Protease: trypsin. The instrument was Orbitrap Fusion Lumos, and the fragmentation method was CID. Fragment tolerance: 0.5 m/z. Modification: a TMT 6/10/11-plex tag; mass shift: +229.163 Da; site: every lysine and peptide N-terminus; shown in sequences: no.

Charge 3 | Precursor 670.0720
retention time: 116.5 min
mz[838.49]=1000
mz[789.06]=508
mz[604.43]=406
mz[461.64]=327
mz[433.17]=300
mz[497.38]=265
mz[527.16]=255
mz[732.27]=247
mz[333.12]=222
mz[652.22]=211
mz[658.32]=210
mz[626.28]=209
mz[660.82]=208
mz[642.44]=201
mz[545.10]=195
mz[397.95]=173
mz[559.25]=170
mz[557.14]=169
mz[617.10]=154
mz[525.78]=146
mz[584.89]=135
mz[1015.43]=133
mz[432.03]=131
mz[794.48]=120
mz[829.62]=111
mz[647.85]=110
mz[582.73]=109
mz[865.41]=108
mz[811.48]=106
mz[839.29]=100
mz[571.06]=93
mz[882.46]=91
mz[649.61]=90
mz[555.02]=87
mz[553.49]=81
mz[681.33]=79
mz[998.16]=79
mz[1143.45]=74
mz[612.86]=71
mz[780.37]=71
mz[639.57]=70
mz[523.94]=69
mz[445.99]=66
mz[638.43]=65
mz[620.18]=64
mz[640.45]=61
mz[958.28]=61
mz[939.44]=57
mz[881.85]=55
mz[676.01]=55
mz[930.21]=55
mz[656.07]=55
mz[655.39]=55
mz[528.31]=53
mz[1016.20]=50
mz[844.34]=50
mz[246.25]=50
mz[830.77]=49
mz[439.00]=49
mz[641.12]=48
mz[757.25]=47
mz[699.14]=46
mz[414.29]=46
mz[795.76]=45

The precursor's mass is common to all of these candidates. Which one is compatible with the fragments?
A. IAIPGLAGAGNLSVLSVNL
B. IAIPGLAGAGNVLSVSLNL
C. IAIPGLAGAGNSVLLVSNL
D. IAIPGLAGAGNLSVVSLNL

Answer: C (IAIPGLAGAGNSVLLVSNL).

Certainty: 0.99
Fragment assignments: y3 (333.12) | y4 (432.03) | b8++ (461.64) | b9++ (497.38) | b10++ (525.78) | b3 or y5-H2O (527.16) | y5 (545.10) | b11++ (582.73) | b12++ (626.28) | y6 (658.32) | b13++ (676.01) | b5 (681.33) | b14++ (732.27) | y7 (757.25) | b15++ (789.06) | b6 (794.48) | b16-H2O++ (829.62) | b16++ (838.49) | y8 (844.34) | b7 (865.41) | b17++ (882.46) | y9 (958.28) | y10 (1015.43) | y12 (1143.45)